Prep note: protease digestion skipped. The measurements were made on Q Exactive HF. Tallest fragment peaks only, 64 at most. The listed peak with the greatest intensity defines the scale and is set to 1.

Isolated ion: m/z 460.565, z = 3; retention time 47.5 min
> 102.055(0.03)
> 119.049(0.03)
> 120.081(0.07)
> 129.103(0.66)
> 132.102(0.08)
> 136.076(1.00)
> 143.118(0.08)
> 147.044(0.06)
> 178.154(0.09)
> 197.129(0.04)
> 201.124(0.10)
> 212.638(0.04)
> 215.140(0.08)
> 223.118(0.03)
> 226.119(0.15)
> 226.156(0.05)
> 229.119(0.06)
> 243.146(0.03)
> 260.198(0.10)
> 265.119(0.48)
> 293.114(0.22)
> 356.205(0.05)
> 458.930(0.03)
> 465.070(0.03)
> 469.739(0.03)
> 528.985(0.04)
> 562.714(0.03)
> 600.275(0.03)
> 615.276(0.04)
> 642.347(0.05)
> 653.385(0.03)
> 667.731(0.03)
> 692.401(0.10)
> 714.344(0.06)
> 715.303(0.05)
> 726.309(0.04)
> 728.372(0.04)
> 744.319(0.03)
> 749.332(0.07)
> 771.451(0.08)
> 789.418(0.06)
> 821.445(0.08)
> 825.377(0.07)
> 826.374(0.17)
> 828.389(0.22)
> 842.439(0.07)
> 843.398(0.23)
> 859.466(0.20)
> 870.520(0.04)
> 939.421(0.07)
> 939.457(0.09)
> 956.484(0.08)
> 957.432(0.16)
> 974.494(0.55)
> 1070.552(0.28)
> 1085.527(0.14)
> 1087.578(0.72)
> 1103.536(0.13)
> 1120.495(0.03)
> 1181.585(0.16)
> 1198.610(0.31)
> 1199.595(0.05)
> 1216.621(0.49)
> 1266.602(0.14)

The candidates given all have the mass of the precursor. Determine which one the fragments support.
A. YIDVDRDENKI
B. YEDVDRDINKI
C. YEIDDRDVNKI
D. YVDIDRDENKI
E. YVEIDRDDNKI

Final answer: C, YEIDDRDVNKI. Totals of matched b and y ions: 5 for A, 6 for B, 8 for C, 4 for D and 4 for E.

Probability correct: 0.99
Peak labels: 102.055 (Imm-E); 132.102 (y(1)); 136.076 (Imm-Y); 201.124 (internal ID-CO); 229.119 (internal ID); 243.146 (internal NK); 260.198 (y(2)); 265.119 (a(2)); 293.114 (b(2)); 842.439 (y(7)-NH3); 859.466 (y(7)); 956.484 (y(8)-H2O); 974.494 (y(8)); 1070.552 (y(9)-NH3); 1087.578 (y(9)); 1120.495 (b(9)); 1198.610 (y(10)-H2O); 1199.595 (y(10)-NH3); 1216.621 (y(10))